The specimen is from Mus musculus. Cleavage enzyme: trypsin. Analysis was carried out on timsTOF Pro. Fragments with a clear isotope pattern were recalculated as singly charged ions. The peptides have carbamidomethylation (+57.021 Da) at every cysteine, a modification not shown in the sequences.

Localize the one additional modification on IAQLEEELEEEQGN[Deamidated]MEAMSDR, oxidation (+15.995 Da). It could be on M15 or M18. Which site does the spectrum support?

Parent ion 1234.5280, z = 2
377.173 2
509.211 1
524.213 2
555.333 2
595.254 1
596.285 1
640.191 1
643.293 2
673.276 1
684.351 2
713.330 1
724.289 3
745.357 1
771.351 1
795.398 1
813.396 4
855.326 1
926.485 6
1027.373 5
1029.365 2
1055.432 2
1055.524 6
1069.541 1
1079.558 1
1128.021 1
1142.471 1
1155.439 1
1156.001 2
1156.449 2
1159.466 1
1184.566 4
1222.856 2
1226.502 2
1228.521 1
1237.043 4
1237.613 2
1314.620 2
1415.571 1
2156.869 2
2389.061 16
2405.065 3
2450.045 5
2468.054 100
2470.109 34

ion(s): y4 at 524.213, y5 at 595.254 and y6 at 724.289 | fits: M18 | does not fit: M15. The peptide is IAQLEEELEEEQGN[Deamidated]MEAM[Oxidation]SDR, with the modification on M18.

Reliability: 0.95
Explained peaks: 377.173: y3 | 524.213: y4 | 595.254: y5 | 724.289: y6 | 855.326: y7 | 1027.373: y9 | 1155.439: y10 | 1142.471: y19(2+) | 684.351: b6 | 813.396: b7 | 926.485: b8 | 1055.524: b9 | 1184.566: b10 | 795.398: b7-H2O | 2468.054: precursor